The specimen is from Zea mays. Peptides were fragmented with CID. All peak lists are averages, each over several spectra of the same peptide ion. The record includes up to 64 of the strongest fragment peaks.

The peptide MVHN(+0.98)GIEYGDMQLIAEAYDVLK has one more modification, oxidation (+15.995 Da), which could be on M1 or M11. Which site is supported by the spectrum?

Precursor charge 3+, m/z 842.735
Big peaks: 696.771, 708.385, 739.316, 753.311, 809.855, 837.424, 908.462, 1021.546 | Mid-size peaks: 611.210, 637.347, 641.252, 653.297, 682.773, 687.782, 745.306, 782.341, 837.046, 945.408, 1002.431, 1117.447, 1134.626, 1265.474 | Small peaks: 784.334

It is on M11, making the peptide MVHN(+0.98)GIEYGDM(+15.99)QLIAEAYDVLK. Compatible with b6 at 653.297, b7 at 782.341 and b10 at 1117.447: M11. Not compatible: M1.

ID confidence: very high, 99%
What each peak is: 637.347 -> y5, 653.297 -> b6, 696.771 -> b12^2+, 708.385 -> y6, 753.311 -> b13^2+, 782.341 -> b7, 809.855 -> b14^2+, 837.046 -> parent-17^3+, 837.424 -> y7, 908.462 -> y8, 945.408 -> b8, 1002.431 -> b9, 1021.546 -> y9, 1117.447 -> b10, 1134.626 -> y10